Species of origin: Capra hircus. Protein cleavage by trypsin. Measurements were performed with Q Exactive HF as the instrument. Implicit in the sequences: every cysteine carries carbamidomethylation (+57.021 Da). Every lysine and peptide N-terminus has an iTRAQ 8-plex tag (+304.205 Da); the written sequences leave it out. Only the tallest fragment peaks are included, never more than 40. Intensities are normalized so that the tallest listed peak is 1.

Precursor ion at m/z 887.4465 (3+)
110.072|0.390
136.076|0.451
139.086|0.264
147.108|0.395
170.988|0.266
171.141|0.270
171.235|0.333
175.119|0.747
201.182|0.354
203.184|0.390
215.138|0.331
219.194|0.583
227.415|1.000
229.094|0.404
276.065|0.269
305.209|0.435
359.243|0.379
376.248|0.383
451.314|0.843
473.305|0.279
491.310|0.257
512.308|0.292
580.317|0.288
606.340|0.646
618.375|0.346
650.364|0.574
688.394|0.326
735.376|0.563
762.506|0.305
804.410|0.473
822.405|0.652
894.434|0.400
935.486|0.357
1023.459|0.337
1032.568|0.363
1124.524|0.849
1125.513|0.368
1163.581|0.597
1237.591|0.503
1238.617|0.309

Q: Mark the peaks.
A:
y1	175.12
y3	359.24
y5	650.36
y7	894.43
y8	1023.46
y9	1124.52
y10	1237.59
b2	491.31
b3	606.34
b4	735.38
b5	822.41
b6	935.49
b8	1163.58
b2-H2O	473.31
b5-H2O	804.41
int. IT	215.14
int. NN	229.09
imm Y	136.08

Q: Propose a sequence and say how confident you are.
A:
1) SVN[+0.9840]ESLNNLFITEEDYQALR (very strong, 99%)

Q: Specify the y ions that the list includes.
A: y1, y3, y5, y7, y8, y9 and y10.